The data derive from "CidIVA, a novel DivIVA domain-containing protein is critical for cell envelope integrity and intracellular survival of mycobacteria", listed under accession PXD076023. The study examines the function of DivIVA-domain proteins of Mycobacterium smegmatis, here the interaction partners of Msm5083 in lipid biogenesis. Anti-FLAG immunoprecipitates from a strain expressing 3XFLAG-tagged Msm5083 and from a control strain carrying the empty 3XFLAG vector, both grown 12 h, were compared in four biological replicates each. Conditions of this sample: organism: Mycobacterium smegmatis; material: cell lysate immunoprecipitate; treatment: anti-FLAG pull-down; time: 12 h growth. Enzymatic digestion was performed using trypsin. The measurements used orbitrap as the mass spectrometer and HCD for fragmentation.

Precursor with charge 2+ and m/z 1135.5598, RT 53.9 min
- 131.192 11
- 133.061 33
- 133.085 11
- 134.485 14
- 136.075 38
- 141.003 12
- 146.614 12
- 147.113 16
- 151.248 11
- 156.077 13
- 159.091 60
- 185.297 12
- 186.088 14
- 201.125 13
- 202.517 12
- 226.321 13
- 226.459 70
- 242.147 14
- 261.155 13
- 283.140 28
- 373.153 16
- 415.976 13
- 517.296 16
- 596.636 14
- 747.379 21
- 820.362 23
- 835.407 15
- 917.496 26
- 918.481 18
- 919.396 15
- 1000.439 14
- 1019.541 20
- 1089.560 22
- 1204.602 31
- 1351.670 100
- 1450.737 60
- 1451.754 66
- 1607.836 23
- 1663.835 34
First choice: WADSFGGVVFDATGITEAEGLK, 90%
Modifications: none
Chemical formula: C103H152N24O34
Mass error: +6.5 ppm
Precursor neutral mass: 2269.105 Da
Peak labels: y1 = 147.113; imm. W = 159.091; b3 = 373.153; y5 = 517.296; y7 = 747.379; b8 = 820.362; y9 = 917.496; y11 = 1089.560; y12 = 1204.602; y13 = 1351.670; y14 = 1450.737; y17 = 1663.835